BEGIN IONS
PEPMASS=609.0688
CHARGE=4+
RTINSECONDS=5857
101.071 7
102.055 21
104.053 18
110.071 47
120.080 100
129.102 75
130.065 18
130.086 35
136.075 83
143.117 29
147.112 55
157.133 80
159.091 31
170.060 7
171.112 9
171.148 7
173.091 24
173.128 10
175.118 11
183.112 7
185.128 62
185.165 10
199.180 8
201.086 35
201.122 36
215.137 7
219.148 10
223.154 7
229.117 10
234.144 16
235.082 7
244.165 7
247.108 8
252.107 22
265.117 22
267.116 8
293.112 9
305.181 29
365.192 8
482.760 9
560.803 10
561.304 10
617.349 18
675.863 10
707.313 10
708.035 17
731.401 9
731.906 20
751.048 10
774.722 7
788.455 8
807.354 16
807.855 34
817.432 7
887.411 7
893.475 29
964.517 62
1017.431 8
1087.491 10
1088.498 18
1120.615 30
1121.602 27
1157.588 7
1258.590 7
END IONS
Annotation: 120.080 is imm(F); 136.075 is imm(Y); 157.133 is a2; 129.102 is y1-H2O; 185.128 is b2; 964.517 is y9; 147.112 is y1; 110.071 is imm(H); 201.122 is int ID-CO; 201.086 is int AE; 130.086 is y1-NH3; 1120.615 is y11; 893.475 is y8; 143.117 is int IG-CO; 305.181 is y3; 173.091 is int AE-CO; 252.107 is int NH; 265.117 is int EY-CO; 102.055 is imm(E); 617.349 is y12(2+); 104.053 is imm(M); 234.144 is y2; 561.304 is y11(2+) M+1; 560.803 is y11(2+); 229.117 is int ID; 731.401 is y14(2+); 293.112 is int EY; 482.760 is y9(2+); 171.112 is int IG; 365.192 is int NHL
Peptide matches:
- IAEYMNHLIDIGVAGFRLDASK | possible, 45%
- IAEYMNHLIDIGVAGFRIDASK | possible, 45%

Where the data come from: The study's record names Mycobacterium tuberculosis and Homo sapiens. Sample conditions: extract: FASP tryptic digest. Digestion: trypsin. Fragmentation: HCD; instrument: Q Exactive.